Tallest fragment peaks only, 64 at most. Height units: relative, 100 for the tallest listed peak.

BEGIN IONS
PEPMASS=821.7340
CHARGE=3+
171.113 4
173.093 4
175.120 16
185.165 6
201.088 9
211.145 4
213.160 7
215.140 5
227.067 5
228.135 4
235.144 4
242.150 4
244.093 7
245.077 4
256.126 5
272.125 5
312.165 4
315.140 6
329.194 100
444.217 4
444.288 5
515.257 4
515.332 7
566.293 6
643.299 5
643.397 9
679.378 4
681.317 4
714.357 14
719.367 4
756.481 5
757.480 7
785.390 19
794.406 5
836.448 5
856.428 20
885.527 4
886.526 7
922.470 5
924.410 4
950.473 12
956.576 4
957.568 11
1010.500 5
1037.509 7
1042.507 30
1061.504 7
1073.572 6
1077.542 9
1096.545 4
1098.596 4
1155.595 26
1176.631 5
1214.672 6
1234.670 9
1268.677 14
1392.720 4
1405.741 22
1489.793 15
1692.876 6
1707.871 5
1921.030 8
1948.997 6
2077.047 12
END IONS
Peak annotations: 175.12: y(1); 329.19: y(3); 444.22: y(4); 515.26: y(5); 714.36: y(7); 785.39: y(8); 856.43: y(9); 1042.51: y(10); 1155.60: y(11); 1268.68: y(12); 1405.74: y(13); 1949.00: y(18); 2077.05: y(20); 1096.55: y(21)++; 272.13: b(3); 1010.50: b(20)++; 312.17: y(3)-NH3; 173.09: int. AE-CO; 201.09: int. AE; 227.07: int. ED-H2O; 244.09: int. DGA; 245.08: int. ED
Interpretation: AAEDGADLDTVHLLWAAAQADPGR
Confidence in the match: confident, 99%
Also possible: none
Mods: none; Theoretical neutral mass: 2462.1826 Da; Intensity explained: 57%; Protein match: ATP-dependent Clp protease ATP-binding subunit ClpC (clpC1, A0ABY3YVF4); Protein positions: 58-81; Measured neutral mass: 2462.180 Da

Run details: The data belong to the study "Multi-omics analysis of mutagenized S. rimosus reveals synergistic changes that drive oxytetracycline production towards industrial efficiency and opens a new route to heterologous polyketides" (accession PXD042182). The material is from Streptomyces rimosus subsp. rimosus. The digestion used trypsin. Which instrument? Q Exactive HF. Peaks come from MaxQuant's processed lists, in which most multiply charged fragments are given as 1+.